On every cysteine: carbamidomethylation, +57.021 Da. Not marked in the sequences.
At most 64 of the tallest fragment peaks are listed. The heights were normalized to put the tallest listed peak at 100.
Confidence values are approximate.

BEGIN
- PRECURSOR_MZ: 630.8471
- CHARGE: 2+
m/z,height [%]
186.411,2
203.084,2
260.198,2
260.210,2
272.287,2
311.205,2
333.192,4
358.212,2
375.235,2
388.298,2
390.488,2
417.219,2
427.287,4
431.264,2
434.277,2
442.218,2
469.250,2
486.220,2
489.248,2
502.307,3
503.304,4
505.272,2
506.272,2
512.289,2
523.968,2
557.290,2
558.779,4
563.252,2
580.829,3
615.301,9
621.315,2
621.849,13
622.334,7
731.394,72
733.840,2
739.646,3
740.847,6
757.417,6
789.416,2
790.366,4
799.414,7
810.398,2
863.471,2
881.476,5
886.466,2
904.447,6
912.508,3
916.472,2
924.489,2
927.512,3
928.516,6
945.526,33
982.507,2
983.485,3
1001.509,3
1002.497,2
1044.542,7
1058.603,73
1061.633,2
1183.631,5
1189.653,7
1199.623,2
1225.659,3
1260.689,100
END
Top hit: AMLK[hydroxyisobutyryl]VQEDIK
Certainty: 90%
Modifications: hydroxyisobutyrylation on K4 | Chemical formula: C55H97N13O18S | Calculated monoisotopic mass: 1259.6795 Da | Error: +0.1 ppm | Share of listed intensity explained: 73% | Bonds covered: 7 of 9 | Observed mass: 1259.680 Da | Order not fixed by the main ion series: V5-Q6, I9-K10
Assignments:
mz,ion
203.084,b2
260.198,y2
486.220,internal QEDI
512.289,b4-H2O
615.301,y5-NH3
621.849,precursor-H2O^2+
622.334,precursor-NH3^2+
731.394,y6
757.417,b6
886.466,b7
927.512,y7-H2O
928.516,y7-NH3
945.526,y7
983.485,b8-H2O
1001.509,b8
1058.603,y8
1189.653,y9
1260.689,precursor

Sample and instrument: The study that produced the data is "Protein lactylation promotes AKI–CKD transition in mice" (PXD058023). Taxon: Mus musculus. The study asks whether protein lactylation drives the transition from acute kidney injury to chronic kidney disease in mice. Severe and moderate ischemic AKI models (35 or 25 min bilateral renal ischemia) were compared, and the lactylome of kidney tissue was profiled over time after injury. Conditions of this sample: material: kidney. Proteolytic enzyme: trypsin. The instrument used was timsTOF Pro. Peaks come from MaxQuant's processed lists, in which most multiply charged fragments are given as 1+.